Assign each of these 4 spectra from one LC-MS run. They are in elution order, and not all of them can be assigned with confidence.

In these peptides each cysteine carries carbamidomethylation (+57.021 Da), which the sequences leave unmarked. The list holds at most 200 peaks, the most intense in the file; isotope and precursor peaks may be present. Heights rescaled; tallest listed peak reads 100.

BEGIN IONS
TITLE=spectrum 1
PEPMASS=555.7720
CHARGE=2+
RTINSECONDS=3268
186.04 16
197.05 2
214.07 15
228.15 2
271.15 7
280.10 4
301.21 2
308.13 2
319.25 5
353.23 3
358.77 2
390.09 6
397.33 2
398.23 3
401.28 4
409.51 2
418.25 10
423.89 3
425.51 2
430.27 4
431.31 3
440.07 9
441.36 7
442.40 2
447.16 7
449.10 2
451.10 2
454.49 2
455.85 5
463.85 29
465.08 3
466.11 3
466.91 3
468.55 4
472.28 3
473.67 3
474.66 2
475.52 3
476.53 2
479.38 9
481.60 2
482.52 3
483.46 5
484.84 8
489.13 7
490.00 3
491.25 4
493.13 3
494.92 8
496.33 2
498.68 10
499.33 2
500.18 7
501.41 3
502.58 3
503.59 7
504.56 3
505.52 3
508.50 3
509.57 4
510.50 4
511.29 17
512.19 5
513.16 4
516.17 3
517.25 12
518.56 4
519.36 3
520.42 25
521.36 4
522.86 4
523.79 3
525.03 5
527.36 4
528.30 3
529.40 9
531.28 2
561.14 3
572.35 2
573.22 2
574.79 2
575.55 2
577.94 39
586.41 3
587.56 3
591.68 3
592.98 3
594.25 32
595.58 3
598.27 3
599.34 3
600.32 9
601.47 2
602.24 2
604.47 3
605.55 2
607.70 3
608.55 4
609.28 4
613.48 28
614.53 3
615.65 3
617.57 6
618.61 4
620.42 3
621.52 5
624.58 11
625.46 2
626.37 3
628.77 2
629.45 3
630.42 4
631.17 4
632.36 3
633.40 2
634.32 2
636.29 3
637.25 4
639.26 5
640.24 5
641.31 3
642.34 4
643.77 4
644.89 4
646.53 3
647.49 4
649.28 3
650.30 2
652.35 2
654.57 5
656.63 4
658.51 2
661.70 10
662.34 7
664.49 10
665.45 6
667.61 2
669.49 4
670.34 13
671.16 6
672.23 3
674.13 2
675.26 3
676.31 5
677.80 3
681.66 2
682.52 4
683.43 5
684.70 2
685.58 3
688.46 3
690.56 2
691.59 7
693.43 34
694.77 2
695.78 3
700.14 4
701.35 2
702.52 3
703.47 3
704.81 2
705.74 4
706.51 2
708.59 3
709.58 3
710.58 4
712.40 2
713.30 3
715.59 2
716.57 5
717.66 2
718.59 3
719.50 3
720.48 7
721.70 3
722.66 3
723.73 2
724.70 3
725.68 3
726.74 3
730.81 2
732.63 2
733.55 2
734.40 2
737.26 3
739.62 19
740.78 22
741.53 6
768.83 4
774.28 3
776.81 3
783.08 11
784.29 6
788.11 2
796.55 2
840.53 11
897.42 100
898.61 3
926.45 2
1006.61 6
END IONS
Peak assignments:
897.42,y7
693.43,y5
594.25,y4
186.04,a2
214.07,b2
517.25,b5
840.53,y6
418.25,b4
498.68,y8++
664.49,b6
271.15,b3
319.25,y2
898.61,y7 iso1
Ranked matches:
1. NVGFVFQHY (prob. 99%)
Theoretical neutral mass: 1109.5294 Da
Termini: one end was not made by the enzyme
Order taken from the database: H8-Y9

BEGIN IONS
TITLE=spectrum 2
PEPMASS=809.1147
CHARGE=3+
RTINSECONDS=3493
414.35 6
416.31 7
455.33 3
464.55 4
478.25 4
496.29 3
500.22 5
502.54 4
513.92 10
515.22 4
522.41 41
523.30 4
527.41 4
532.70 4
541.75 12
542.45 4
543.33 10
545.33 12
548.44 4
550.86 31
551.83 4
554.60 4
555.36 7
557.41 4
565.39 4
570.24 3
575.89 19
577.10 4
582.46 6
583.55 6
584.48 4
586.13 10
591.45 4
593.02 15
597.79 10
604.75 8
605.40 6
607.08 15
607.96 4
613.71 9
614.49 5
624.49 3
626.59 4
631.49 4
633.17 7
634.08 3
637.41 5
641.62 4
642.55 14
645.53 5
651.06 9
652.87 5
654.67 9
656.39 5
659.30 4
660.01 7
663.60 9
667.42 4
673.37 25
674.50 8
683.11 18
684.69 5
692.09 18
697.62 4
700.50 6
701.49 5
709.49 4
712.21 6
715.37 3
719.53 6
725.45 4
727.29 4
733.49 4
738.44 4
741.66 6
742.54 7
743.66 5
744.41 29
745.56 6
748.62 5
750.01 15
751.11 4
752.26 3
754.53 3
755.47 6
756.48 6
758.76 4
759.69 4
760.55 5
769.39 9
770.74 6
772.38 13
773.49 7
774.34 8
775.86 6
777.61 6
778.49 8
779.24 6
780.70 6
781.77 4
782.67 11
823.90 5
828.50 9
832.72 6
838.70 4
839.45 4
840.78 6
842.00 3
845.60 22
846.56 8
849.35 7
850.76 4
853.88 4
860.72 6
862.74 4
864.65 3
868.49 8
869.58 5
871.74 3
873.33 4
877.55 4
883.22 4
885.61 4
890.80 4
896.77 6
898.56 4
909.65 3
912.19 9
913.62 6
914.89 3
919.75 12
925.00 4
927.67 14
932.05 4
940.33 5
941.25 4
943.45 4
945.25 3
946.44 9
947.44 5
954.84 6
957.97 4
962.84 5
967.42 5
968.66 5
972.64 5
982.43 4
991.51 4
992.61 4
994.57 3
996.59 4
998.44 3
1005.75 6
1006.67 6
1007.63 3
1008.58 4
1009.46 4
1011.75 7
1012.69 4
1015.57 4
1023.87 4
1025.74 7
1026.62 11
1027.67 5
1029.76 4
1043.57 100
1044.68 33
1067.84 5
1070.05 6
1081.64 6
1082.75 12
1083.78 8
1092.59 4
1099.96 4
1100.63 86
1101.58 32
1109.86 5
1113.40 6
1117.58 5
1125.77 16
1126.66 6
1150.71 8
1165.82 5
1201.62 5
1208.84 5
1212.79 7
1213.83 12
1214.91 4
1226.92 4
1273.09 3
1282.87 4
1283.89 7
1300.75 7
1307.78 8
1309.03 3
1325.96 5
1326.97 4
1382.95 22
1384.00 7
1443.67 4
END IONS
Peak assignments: no ion series assigned
Ranked matches: no confident match

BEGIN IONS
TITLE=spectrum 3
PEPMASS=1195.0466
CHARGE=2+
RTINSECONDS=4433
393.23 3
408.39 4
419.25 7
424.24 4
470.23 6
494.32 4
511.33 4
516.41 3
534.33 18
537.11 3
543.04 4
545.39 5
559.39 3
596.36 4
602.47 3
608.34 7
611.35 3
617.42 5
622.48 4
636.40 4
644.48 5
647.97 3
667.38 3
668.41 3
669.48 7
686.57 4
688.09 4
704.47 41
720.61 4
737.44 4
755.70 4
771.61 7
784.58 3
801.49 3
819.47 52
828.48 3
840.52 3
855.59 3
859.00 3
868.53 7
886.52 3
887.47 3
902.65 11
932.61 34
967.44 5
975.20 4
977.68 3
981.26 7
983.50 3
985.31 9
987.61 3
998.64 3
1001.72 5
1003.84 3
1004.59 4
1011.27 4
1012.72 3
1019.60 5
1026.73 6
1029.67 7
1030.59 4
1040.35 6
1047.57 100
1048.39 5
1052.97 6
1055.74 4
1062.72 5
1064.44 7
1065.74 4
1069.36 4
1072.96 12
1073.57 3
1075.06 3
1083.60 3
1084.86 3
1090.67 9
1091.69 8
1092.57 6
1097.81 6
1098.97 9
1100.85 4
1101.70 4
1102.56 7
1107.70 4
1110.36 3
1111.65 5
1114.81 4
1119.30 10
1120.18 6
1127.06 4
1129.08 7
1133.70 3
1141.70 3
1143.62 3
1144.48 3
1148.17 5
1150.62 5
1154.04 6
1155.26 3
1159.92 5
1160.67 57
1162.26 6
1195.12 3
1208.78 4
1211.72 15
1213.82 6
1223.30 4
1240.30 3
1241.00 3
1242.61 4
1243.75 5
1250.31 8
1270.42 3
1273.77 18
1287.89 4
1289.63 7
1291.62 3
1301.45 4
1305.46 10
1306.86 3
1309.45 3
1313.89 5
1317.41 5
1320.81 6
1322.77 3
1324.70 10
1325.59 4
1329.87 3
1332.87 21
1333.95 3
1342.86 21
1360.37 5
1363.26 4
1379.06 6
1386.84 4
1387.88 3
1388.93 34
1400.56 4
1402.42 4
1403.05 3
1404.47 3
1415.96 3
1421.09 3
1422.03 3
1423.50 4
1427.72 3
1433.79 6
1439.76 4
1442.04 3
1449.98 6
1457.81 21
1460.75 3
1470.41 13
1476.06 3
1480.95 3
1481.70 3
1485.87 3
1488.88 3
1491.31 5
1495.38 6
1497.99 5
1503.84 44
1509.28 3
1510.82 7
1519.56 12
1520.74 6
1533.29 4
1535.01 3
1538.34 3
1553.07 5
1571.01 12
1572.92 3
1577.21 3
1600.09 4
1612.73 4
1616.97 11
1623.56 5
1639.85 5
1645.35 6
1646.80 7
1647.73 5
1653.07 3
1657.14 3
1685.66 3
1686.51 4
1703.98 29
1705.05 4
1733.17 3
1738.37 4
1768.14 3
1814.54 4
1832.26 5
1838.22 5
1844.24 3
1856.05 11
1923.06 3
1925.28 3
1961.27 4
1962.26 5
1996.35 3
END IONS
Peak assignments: no ion series assigned
Ranked matches: no peptide assigned

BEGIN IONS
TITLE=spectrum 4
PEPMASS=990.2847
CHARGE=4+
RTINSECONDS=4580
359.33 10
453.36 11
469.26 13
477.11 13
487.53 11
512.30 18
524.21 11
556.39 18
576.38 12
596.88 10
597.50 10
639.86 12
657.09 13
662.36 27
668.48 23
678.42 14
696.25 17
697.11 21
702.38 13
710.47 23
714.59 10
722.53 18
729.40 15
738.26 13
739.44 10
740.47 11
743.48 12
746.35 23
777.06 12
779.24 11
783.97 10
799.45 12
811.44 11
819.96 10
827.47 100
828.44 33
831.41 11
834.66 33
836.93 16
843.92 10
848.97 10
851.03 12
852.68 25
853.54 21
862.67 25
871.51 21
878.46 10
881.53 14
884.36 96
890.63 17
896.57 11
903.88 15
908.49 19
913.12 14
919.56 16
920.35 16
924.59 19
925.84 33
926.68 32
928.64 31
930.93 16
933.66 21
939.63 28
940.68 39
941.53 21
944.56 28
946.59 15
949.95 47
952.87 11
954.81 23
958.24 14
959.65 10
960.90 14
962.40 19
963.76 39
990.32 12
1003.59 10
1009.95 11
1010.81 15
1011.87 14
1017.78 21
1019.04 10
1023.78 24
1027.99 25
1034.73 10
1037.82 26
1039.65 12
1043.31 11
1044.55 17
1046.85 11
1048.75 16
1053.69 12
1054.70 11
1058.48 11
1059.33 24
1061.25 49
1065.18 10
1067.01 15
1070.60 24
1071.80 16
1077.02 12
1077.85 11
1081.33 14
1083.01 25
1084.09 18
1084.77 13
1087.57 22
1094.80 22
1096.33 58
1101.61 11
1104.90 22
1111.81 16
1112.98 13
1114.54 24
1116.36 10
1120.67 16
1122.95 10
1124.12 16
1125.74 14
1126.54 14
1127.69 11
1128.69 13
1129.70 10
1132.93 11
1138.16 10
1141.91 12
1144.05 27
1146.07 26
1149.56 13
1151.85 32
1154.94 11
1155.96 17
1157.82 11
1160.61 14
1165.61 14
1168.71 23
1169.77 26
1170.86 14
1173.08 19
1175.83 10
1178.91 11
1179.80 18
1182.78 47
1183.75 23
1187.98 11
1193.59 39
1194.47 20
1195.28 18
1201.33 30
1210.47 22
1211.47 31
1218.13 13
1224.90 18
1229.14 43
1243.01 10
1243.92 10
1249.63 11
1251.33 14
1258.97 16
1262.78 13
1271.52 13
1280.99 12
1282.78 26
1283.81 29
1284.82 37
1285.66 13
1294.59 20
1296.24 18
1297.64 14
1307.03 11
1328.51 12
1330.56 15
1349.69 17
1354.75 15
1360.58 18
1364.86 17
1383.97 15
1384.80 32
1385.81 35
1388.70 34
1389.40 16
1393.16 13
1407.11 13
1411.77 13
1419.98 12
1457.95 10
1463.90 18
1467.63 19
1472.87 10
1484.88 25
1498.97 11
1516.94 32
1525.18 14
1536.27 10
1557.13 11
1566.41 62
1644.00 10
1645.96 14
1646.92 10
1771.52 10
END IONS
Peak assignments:
827.47,y7
884.36,b16++
1096.33,y20++
1182.78,b11
1229.14,b23++
1193.59,b22++
1388.70,y25++
828.44,y7 iso1
834.66,b15++
1183.75,b11 iso1
1111.81,b10
1112.98,b10 iso1
359.33,y3
Ranked matches:
1. VIVAINKDEEAPIFQVADYGLVADLFEAVPELEKLV isolated at M+1 (prob. 50%)
2. VIVAINKDEEAPIFQ[Deamidated]VADYGLVADLFEAVPELEKLV (prob. 25%)
3. other (prob. 25%)

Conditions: Proteolytic enzyme: trypsin. Fragment m/z values are accurate only to about 0.5.